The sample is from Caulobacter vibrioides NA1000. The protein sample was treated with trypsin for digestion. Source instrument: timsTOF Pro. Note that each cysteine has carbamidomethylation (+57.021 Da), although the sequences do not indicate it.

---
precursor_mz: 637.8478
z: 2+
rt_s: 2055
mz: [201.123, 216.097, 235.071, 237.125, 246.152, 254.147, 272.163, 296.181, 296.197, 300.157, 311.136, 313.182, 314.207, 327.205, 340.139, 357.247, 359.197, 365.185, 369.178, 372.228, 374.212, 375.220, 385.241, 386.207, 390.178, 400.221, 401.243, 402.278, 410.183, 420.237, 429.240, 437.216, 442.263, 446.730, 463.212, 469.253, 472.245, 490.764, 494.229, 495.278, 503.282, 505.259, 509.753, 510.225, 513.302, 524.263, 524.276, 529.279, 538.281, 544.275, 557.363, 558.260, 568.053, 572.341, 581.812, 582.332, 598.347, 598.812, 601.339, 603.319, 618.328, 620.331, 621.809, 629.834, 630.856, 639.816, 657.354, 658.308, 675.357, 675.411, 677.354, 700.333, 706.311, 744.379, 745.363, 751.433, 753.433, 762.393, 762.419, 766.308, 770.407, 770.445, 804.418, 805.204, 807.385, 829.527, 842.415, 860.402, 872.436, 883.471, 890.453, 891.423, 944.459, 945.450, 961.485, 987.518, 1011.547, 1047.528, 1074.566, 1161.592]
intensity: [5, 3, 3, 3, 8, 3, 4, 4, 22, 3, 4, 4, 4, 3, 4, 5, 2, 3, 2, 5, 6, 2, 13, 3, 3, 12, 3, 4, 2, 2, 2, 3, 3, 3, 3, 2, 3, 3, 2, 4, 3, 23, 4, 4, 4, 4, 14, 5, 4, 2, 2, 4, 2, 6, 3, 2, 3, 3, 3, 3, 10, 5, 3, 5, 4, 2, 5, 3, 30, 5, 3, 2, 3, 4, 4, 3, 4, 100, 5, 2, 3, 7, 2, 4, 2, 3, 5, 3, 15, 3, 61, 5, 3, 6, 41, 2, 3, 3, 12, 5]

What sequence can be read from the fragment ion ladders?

The uncharged mass of the precursor at m/z 637.8478 (2+) is 1273.681 Da.

The y series is read from the C-terminus and starts from water plus a proton (19.018):
y2 246.152: +227.134 = tentatively A + R, or L/I + N, or Q + V, order unknown
y3 374.212: +128.060 = Q
y4 505.259: +131.047 = M
y5 618.328: +113.069 = L/I
y6 675.357: +57.029 = G
y7 762.393: +87.036 = S
y8 890.453: +128.060 = Q
y9 961.485: +71.032 = A
y10 1074.566: +113.081 = L/I
y11 1161.592: +87.026 = S
The gap from the last y ion to the whole peptide (MH+) is 113.10, which corresponds to L/I

b series (read from the N-terminus; start 1.007, a proton):
b2 201.123: +200.116 = tentatively L/I + S, or T + V, order unknown
b3 314.207: +113.084 = L/I
b4 385.241: +71.034 = A
b5 513.302: +128.061 = Q
b7 657.354: +144.052 = tentatively G + S, order unknown
b8 770.445: +113.091 = L/I

From these steps alone: LSLAQSGLMQ[227.134]. L = Leu or Ile.

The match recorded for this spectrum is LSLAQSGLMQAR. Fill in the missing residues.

The gap of 227.134 is AR, calculated 227.138.
Peptide mass: 1273.681 Da (calculated).

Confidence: secure, 99%
Fragment annotation: 201.123 = b2 | 216.097 = internal-QS | 246.152 = y2 | 296.197 = b3-H2O | 314.207 = b3 | 357.247 = a4 | 374.212 = y3 | 385.241 = b4 | 437.216 = y8-NH3^2 | 472.245 = y9-H2O^2 | 505.259 = y4 | 513.302 = b5 | 529.279 = y10-NH3^2 | 582.332 = b6-H2O | 618.328 = y5 | 657.354 = b7 | 675.357 = y6 | 744.379 = y7-H2O | 745.363 = y7-NH3 | 762.393 = y7 | 770.445 = b8 | 872.436 = y8-H2O | 883.471 = b9-H2O | 890.453 = y8 | 944.459 = y9-NH3 | 961.485 = y9 | 1011.547 = b10-H2O | 1074.566 = y10 | 1161.592 = y11